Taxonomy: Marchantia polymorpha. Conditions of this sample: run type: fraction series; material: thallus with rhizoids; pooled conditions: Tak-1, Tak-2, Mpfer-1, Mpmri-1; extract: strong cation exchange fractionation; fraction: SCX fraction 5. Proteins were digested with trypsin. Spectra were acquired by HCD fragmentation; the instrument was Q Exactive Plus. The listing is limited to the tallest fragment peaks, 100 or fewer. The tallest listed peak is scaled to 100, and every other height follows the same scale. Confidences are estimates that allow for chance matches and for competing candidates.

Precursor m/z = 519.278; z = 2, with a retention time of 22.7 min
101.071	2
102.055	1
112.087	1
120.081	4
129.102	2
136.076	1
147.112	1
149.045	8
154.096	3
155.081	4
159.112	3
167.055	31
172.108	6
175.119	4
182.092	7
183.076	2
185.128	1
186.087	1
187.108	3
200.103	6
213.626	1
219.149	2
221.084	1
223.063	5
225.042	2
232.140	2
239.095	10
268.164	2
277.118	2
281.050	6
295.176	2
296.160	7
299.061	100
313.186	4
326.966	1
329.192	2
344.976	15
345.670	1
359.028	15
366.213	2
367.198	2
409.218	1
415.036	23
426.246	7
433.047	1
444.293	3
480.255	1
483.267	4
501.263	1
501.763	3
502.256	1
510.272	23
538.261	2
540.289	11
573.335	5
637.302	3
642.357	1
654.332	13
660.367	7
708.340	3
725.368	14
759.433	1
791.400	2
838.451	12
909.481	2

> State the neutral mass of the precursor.
In daltons, 1036.541, from (m/z − 1.00728) × 2.

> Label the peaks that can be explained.
175.119 (y1); 232.140 (y2); 329.192 (y3); 426.246 (y4); 483.267 (y5); 540.289 (y6); 654.332 (y7); 725.368 (y8); 838.451 (y9); 909.481 (y10); 200.103 (b2); 313.186 (b3); 409.218 (y4-NH3); 637.302 (y7-NH3); 708.340 (y8-NH3); 182.092 (b2-H2O); 183.076 (b2-NH3); 295.176 (b3-H2O); 296.160 (b3-NH3); 366.213 (b4-H2O); 367.198 (b4-NH3); 480.255 (b5-H2O); 538.261 (b6-NH3); 101.071 (a1); 172.108 (a2); 510.272 (precursor-H2O++); 112.087 (imm(R-NH3))

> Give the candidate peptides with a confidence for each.
1. QALANGGPPGR, 0.99

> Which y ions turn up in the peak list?
y1, y2, y3, y4, y5, y6, y7, y8, y9 and y10.